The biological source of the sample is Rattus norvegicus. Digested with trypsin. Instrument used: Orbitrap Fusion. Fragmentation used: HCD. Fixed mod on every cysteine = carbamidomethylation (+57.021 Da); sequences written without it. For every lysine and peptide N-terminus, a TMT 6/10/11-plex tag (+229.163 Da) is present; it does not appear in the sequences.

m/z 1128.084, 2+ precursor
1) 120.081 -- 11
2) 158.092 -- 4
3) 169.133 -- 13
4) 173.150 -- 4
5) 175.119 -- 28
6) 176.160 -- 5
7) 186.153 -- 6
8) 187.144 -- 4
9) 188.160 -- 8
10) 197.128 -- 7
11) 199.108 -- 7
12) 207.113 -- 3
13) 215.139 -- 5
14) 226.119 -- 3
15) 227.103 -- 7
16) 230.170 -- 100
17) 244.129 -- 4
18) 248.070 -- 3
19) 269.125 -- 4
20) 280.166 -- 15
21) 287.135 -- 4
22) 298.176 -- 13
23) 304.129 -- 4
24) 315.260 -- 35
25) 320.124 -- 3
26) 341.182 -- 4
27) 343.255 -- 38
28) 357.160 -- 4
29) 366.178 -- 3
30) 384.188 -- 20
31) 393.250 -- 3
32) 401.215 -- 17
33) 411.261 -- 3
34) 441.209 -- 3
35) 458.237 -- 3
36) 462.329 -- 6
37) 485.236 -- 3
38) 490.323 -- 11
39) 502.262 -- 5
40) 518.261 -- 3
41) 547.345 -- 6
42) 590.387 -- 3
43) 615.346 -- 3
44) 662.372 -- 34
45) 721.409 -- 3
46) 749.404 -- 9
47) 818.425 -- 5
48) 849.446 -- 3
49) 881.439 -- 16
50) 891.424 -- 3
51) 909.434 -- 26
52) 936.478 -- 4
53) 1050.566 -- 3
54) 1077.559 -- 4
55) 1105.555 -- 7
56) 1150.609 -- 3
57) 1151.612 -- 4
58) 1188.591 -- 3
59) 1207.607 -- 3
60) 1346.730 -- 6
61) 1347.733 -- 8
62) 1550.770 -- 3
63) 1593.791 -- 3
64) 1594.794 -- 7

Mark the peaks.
{"120.08": "Imm-F", "158.09": "y1-17", "169.13": "int(PV-28)", "175.12": "y1", "187.14": "int(TL-28)", "197.13": "int(PV)", "199.11": "int(TP)", "215.14": "int(TL)", "227.10": "int(PE)", "230.17": "whole tag", "248.07": "int(SC)", "280.17": "int(PVT-18)", "287.14": "y2-17", "298.18": "int(PVT)", "315.26": "a1", "320.12": "int(FGD)", "343.26": "b1", "357.16": "int(CPV)", "384.19": "y3-17", "401.22": "y3", "411.26": "int(PVTL)", "462.33": "a2", "485.24": "y4-17", "490.32": "b2", "502.26": "y4", "547.35": "b3", "615.35": "y5", "662.37": "b4", "721.41": "a5", "749.40": "b5", "849.45": "y7", "881.44": "a6", "891.42": "b6-18", "909.43": "b6", "936.48": "y8", "1077.56": "a8", "1105.56": "b8", "1150.61": "y10", "1151.61": "y10 isotope", "1188.59": "b9-18", "1346.73": "y12", "1347.73": "y12 isotope", "1593.79": "y14"}

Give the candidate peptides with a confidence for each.
LFGDSCPVTLSSFLTPER - 99%

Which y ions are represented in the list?
y1, y3, y4, y5, y7, y8, y10, y12 and y14.

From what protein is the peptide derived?
Alpha-mannosidase 2C1 (Man2c1, P21139), residues 35 to 52.